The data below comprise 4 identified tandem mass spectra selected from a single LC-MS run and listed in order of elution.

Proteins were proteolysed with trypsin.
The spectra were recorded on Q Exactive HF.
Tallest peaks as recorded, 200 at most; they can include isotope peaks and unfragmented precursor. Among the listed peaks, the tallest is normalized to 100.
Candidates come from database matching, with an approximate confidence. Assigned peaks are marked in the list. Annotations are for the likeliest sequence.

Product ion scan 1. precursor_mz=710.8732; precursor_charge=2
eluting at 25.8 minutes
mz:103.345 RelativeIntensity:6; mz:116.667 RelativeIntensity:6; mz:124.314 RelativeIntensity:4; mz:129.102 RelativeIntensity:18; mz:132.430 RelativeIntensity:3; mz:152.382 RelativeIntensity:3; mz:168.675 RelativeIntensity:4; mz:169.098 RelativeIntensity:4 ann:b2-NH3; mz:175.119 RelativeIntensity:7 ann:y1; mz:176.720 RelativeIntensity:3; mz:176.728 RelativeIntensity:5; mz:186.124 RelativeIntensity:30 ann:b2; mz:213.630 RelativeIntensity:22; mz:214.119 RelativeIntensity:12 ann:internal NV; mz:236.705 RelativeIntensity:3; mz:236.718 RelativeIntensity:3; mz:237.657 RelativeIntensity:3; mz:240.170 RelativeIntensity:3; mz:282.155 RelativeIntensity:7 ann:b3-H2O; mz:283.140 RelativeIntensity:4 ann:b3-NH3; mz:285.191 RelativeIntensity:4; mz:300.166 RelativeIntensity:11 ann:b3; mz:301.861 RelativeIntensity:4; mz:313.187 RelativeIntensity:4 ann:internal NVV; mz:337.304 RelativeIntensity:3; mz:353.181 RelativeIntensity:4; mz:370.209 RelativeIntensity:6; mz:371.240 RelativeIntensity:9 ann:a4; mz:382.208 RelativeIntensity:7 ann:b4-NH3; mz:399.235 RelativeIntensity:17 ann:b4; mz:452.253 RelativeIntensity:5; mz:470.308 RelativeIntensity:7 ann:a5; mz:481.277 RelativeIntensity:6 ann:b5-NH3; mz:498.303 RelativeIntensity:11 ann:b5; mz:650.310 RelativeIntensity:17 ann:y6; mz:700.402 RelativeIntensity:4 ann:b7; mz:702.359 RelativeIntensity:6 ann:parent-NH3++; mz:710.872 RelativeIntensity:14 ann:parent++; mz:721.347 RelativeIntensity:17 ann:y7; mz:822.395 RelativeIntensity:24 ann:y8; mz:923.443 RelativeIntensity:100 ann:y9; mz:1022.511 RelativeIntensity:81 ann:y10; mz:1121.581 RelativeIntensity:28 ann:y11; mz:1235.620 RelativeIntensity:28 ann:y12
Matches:
- GKNVVTTAGTTSER (very high)
Modified residues: none; Molecular formula: C57H101N19O23; Precursor mass error: +0.1 ppm; Matched intensity: 80%; Bonds covered: 8 of 13; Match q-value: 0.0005

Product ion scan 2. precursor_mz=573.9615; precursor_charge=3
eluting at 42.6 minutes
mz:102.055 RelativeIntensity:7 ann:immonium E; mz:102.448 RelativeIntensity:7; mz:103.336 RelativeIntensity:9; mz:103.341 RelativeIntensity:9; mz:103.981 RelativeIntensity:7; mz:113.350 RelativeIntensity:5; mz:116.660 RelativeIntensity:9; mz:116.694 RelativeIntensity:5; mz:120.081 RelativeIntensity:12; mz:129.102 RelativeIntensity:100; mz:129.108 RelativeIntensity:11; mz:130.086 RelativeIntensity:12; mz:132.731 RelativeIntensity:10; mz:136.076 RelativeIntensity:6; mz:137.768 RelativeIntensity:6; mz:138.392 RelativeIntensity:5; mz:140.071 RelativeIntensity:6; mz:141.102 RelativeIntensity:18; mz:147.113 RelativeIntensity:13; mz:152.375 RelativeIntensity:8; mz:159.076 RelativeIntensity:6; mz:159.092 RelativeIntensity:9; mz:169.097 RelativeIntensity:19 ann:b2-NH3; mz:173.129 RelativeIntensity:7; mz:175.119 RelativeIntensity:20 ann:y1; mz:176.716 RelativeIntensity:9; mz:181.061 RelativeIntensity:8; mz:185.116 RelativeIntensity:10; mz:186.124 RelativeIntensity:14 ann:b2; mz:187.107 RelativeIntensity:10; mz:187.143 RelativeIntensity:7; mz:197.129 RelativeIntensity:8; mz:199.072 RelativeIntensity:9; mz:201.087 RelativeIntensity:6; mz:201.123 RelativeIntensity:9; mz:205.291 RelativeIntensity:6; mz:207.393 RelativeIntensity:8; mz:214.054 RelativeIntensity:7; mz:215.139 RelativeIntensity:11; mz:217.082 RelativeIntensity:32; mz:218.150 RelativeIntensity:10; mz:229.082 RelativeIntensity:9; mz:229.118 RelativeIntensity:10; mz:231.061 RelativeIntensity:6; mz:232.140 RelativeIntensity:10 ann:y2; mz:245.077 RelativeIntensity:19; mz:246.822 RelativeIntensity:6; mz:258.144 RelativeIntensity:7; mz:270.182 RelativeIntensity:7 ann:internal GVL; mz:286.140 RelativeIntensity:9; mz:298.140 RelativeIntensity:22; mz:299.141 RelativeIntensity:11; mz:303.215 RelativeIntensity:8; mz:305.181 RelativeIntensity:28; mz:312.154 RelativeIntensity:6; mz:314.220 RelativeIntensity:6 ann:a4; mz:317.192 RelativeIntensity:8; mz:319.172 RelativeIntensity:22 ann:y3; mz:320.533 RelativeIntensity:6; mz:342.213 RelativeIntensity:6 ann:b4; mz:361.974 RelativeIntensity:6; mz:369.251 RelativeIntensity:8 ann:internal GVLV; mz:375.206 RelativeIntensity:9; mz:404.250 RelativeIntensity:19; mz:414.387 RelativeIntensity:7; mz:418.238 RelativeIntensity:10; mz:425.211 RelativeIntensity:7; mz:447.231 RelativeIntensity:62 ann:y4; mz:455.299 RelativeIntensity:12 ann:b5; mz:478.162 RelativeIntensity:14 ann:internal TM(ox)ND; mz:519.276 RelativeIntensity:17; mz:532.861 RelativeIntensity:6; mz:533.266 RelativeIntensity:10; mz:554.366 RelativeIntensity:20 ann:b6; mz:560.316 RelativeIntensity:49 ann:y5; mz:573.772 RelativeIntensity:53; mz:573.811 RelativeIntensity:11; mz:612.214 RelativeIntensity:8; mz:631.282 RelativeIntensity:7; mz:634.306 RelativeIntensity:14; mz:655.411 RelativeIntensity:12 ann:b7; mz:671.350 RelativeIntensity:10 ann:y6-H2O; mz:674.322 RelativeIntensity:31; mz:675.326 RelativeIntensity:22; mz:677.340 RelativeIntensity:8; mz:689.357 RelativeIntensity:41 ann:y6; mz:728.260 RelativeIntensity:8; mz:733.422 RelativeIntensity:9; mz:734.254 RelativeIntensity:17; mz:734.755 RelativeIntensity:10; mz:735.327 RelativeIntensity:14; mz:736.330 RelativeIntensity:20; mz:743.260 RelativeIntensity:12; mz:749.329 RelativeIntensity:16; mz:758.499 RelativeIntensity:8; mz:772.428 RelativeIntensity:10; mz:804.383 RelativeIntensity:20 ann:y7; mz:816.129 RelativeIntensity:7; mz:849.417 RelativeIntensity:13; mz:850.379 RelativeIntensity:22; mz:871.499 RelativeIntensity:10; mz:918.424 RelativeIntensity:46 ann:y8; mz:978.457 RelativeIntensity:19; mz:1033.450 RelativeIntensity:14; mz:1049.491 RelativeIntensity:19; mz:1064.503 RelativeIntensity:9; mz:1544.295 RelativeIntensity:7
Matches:
- GKGVLVTM(ox)NDEIQSGR (very high)
Modified residues: oxidation on M8; Molecular formula: C70H122N22O26S; Precursor mass error: +0.3 ppm; Matched intensity: 27%; Bonds covered: 13 of 15; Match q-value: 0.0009

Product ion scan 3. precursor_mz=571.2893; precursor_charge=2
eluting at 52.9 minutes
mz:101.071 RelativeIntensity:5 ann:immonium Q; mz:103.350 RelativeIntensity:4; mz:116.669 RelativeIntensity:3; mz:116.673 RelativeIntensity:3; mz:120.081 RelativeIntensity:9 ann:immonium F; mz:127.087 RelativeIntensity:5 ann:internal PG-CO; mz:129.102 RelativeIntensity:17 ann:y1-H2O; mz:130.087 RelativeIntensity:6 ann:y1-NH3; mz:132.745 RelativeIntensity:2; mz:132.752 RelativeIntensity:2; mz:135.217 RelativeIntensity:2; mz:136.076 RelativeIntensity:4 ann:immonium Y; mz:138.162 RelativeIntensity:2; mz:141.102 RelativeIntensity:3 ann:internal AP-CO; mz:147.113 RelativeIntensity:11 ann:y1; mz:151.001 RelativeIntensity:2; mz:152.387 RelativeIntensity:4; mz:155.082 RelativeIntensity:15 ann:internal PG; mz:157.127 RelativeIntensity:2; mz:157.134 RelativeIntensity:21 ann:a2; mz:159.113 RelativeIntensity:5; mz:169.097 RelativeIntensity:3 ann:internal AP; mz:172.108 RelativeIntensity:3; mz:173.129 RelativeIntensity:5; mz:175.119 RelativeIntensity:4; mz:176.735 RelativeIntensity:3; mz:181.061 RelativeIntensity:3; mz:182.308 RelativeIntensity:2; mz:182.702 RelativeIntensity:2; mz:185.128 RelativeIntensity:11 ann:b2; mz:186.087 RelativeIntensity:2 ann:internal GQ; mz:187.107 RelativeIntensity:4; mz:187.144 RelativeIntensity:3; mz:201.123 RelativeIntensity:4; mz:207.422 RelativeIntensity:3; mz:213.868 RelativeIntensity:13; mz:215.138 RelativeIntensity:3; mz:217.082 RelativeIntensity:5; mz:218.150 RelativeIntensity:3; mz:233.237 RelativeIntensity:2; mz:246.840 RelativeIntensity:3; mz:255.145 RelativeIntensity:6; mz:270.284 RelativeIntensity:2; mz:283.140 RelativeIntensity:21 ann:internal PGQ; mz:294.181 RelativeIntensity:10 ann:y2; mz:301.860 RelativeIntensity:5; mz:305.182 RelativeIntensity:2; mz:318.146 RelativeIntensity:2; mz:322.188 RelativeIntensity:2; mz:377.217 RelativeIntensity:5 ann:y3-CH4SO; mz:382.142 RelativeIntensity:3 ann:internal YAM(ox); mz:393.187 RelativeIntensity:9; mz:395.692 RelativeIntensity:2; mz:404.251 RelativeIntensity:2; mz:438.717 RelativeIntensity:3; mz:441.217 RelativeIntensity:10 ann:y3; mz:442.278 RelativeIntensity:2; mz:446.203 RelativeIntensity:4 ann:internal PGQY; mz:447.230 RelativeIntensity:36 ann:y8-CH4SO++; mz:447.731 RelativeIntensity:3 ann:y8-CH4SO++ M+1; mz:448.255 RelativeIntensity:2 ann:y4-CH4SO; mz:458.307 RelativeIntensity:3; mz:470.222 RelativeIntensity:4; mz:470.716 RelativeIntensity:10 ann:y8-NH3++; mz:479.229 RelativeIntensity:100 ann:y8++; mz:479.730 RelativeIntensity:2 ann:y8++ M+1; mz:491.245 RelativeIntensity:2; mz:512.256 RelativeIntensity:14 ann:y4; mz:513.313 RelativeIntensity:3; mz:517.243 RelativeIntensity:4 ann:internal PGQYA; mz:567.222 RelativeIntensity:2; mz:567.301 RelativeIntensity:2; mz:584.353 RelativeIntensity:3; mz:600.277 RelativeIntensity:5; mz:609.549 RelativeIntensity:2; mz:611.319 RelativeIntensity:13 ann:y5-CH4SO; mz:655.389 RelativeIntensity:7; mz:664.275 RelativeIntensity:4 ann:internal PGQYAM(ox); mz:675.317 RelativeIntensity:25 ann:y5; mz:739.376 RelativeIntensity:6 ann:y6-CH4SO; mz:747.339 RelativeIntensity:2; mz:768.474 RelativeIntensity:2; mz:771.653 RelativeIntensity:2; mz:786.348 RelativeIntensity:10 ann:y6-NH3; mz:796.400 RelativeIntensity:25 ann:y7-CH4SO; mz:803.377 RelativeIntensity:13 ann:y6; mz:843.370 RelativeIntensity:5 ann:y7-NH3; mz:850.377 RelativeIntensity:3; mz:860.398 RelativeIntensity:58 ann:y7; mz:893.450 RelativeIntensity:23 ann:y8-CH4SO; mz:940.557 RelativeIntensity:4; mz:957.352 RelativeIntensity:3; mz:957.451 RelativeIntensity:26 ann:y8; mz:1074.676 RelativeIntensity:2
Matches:
- LAPGQYAM(ox)FK (very high)
Modified residues: oxidation on M8; Molecular formula: C53H80N12O14S; Precursor mass error: +0.2 ppm; Matched intensity: 75%; Bonds covered: 8 of 9; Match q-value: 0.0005

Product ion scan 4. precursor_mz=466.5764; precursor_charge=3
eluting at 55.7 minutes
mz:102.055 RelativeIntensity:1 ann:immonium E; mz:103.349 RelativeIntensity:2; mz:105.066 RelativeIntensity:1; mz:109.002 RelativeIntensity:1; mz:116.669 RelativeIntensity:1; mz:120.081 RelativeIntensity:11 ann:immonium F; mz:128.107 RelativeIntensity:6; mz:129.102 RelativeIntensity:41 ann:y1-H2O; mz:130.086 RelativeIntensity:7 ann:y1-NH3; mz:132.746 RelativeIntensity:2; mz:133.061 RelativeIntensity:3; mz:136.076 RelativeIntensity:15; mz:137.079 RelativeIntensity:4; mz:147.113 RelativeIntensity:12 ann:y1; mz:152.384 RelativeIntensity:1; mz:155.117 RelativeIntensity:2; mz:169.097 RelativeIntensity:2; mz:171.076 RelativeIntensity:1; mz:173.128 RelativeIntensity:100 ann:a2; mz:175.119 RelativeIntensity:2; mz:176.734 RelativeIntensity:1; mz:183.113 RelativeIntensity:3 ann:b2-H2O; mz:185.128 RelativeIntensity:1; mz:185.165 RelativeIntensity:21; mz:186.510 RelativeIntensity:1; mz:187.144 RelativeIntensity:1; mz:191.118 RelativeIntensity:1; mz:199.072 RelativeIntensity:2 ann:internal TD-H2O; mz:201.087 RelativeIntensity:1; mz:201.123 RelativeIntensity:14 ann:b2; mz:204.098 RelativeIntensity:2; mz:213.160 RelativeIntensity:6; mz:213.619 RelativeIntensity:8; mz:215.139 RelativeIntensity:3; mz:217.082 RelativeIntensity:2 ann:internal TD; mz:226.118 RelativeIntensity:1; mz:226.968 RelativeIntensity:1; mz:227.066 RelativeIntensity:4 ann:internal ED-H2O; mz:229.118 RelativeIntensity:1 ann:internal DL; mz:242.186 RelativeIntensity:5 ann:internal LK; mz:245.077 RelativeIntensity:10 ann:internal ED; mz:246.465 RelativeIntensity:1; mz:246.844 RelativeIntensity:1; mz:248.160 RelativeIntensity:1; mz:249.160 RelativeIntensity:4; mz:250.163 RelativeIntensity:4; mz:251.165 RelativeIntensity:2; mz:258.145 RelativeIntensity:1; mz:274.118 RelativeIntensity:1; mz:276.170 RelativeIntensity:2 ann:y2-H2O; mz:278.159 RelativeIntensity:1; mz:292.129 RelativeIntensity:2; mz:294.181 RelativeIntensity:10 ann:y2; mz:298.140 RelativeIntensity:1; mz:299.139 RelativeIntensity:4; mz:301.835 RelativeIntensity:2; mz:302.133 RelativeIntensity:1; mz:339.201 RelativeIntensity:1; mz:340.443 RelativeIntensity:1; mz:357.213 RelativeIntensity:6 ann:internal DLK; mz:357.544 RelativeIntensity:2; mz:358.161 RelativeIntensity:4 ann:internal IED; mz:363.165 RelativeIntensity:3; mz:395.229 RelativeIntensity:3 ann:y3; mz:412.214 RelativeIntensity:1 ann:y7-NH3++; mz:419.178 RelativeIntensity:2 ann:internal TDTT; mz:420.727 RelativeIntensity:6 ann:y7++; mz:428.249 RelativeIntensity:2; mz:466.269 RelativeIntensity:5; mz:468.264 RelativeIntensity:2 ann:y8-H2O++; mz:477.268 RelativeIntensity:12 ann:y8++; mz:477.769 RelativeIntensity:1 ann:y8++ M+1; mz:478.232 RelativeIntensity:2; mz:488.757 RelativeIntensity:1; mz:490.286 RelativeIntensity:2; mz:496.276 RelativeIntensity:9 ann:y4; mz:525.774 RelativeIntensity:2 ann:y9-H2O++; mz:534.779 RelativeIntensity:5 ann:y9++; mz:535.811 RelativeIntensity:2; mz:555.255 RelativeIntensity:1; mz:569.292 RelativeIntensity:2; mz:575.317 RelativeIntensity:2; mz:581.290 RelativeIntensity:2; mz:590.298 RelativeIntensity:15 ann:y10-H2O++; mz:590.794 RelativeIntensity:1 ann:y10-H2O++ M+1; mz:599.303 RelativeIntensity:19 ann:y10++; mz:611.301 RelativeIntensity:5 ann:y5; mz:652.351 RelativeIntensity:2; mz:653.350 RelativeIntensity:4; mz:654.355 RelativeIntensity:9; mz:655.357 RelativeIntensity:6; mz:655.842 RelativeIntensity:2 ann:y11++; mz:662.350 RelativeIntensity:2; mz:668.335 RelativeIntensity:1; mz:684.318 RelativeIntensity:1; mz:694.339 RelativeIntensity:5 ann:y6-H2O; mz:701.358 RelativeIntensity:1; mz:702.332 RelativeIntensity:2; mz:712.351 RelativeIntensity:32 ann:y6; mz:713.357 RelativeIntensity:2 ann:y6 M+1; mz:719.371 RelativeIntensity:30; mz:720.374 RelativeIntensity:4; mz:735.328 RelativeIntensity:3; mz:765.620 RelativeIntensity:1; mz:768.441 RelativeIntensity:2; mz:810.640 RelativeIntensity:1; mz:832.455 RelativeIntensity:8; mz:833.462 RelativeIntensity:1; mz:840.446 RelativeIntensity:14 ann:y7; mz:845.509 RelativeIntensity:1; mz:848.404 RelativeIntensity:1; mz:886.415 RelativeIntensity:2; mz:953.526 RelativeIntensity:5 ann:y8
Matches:
- SIEDLKTDTTFK (very high)
Modified residues: none; Molecular formula: C61H100N14O23; Precursor mass error: -0.9 ppm; Matched intensity: 62%; Bonds covered: 11 of 11; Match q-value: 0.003